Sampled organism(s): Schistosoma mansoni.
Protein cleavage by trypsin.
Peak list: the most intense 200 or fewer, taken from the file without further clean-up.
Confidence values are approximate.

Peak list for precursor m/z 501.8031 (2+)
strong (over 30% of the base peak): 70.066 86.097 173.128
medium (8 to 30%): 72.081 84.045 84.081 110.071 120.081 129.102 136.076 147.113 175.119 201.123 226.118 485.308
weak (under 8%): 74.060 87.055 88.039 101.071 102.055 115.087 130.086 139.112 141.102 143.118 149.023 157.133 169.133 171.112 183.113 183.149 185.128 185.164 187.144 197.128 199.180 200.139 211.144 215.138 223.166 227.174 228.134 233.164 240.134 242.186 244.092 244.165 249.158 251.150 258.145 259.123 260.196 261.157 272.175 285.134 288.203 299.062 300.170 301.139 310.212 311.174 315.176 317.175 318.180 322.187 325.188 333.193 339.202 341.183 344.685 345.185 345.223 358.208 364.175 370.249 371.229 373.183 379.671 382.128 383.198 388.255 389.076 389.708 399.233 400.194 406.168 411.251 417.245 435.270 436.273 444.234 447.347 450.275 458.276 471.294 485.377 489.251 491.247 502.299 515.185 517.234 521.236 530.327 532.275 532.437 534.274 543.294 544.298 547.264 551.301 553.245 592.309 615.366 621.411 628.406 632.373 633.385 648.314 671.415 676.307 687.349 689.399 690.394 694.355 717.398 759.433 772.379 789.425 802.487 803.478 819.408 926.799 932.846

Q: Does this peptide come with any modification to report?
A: No, none to report.

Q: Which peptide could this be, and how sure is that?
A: SILGFPQIK (99%)

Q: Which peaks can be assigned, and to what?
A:
70.066,Imm-P
84.045,Imm-Q-NH3
84.081,Imm-K-NH3
86.097,Imm-L/I
101.071,Imm-Q
120.081,Imm-F
129.102,y1-H2O
130.086,y1-NH3
143.118,int LG-CO
147.113,y1
171.112,int LG
173.128,a2
183.113,b2-H2O
199.180,int IL-CO
201.123,b2
226.118,int PQ
227.174,int IL
242.186,y2-H2O
260.196,y2
318.180,int LGF
339.202,int PQI
371.229,b4
388.255,y3
485.308,y4
632.373,y5
689.399,y6
802.487,y7

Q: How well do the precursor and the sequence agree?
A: Error in ppm: +0.7 (calculated m/z 501.8028).